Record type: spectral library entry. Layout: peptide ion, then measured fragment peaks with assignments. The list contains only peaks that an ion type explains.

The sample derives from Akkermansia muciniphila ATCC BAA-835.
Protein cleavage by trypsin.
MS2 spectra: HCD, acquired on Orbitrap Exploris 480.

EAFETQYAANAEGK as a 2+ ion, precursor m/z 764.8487
mz: 120.081 intensity: 96 annotation: Imm-F,
mz: 129.102 intensity: 90 annotation: y1-H2O+,
mz: 136.076 intensity: 36 annotation: Imm-Y,
mz: 147.113 intensity: 32 annotation: y1+,
mz: 173.092 intensity: 26 annotation: a2+,
mz: 186.124 intensity: 35 annotation: y2-H2O+,
mz: 201.087 intensity: 45 annotation: b2+,
mz: 204.135 intensity: 25 annotation: y2+,
mz: 277.119 intensity: 37 annotation: internal FE,
mz: 348.154 intensity: 25 annotation: b3+,
mz: 589.296 intensity: 48 annotation: y6+,
mz: 660.331 intensity: 71 annotation: y7+,
mz: 823.396 intensity: 100 annotation: y8+,
mz: 934.422 intensity: 24 annotation: y9-NH3+,
mz: 951.454 intensity: 50 annotation: y9+,
mz: 1052.501 intensity: 86 annotation: y10+,
mz: 1181.546 intensity: 43 annotation: y11+
Reliability: 0.99

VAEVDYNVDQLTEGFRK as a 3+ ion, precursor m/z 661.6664
mz: 101.071 intensity: 28 annotation: Imm-Q,
mz: 102.055 intensity: 25 annotation: Imm-E,
mz: 136.076 intensity: 30 annotation: Imm-Y,
mz: 143.118 intensity: 91 annotation: a2+,
mz: 171.113 intensity: 100 annotation: b2+,
mz: 300.155 intensity: 47 annotation: b3+,
mz: 507.303 intensity: 30 annotation: y4+,
mz: 653.841 intensity: 28 annotation: y11++,
mz: 735.375 intensity: 45 annotation: y12++,
mz: 737.395 intensity: 61 annotation: y6+,
mz: 792.888 intensity: 59 annotation: y13++,
mz: 842.421 intensity: 46 annotation: y14++,
mz: 850.478 intensity: 34 annotation: y7+,
mz: 906.944 intensity: 39 annotation: y15++,
mz: 942.461 intensity: 36 annotation: y16++,
mz: 978.538 intensity: 42 annotation: y8+,
mz: 1093.563 intensity: 85 annotation: y9+,
mz: 1192.634 intensity: 28 annotation: y10+
Reliability: 0.99